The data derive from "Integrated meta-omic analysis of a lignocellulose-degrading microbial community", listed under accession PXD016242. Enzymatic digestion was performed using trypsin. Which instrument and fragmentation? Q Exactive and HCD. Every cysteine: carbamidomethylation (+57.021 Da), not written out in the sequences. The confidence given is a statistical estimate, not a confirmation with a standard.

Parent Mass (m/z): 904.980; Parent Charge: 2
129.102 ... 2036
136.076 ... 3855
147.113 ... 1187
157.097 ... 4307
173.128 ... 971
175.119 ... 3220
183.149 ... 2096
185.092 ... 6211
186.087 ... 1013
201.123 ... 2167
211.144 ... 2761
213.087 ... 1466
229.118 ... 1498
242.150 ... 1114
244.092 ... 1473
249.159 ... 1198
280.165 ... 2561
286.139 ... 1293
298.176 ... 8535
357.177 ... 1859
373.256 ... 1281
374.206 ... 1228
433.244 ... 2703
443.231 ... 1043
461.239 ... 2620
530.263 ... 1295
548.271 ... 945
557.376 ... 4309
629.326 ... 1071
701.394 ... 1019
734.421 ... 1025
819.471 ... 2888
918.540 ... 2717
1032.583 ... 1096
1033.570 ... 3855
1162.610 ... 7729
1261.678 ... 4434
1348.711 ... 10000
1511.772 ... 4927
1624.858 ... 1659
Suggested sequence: SPLYSVEDVFN(+0.98)AIVVR
Confidence in the match: 0.98
PTMs: deamidation on N11
Formula: C83H129N19O26
Calculated mass: 1807.9356 Da
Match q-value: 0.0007
Observed mass: 1807.945 Da
Stretches of unproven order: S1-P2, F10-N11, A12-I13
Fragment annotation: {"y1": 175.119, "y3": 373.256, "y5": 557.376, "y7": 819.471, "y8": 918.540, "y9": 1033.570, "y10": 1162.610, "y11": 1261.678, "y12": 1348.711, "y13": 1511.772, "y14": 1624.858, "b2": 185.092, "b3": 298.176, "b4": 461.239, "b5": 548.271, "b3-H2O": 280.165, "b4-H2O": 443.231, "b5-H2O": 530.263, "b6-H2O": 629.326, "a2": 157.097, "a4": 433.244, "int PL-CO": 183.149, "int VE-CO": 201.123, "int PL": 211.144, "int VE": 229.118, "int PLY": 374.206, "Imm-Y": 136.076}